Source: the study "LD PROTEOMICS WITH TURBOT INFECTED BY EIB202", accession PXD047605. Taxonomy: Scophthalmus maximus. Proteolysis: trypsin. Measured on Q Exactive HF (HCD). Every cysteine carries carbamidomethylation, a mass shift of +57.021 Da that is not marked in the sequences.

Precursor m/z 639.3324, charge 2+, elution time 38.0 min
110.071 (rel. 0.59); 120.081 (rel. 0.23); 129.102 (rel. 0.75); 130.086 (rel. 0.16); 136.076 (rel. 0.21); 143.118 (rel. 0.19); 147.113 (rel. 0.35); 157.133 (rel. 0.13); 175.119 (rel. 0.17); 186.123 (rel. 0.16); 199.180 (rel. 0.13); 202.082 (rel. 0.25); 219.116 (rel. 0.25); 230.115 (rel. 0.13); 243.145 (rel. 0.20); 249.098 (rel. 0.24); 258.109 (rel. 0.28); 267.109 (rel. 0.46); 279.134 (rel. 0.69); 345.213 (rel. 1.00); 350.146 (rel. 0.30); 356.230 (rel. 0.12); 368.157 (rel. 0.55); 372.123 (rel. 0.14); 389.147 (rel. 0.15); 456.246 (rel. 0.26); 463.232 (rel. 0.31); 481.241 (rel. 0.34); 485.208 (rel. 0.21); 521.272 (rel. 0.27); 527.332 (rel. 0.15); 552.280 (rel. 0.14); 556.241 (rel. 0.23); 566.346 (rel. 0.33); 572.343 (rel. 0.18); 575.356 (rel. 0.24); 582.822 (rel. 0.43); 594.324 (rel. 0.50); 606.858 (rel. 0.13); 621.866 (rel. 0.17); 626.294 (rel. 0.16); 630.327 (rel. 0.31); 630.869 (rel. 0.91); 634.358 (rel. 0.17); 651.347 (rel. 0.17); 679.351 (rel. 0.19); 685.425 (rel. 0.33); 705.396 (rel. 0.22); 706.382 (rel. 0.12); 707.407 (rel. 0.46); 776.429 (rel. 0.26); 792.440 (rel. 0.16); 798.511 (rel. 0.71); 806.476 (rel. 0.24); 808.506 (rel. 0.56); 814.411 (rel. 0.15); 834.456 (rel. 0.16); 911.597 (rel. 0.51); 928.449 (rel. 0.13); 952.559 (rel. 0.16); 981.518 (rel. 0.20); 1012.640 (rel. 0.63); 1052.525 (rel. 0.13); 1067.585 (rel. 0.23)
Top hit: QEMLAAIGGKPY
Posterior probability: 99%
Could also be: nothing close
PTMs: none; Error: +1.3 ppm; Share of listed intensity explained: 20%; Bond coverage: 8 of 11; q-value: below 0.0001; Source protein: Coiled-coil-helix-coiled-coil-helix domain-containing protein 7 (CHCHD7, A0A2U9CZ73); Residues: 75-86
Explained peaks:
- y2+, 279.134
- precursor-H2O++, 630.327
- b2+, 258.109
- y5+, 521.272
- y8+, 776.429
- b5-NH3+, 556.241
- y7+, 705.396
- imm. Y, 136.076
- b4-NH3+, 485.208
- b10-H2O+, 981.518
- y6+, 634.358
- b6-H2O+, 626.294
- b8+, 814.411
- b3+, 389.147
- b3-NH3+, 372.123
- a2+, 230.115
Probably mixed in: LPDGSPAIGVPVR, 2+, precursor 639.36. Ions: y1+ 175.119, y5+ 527.332, y8+ 808.506, y10+ 952.559, y11+ 1067.585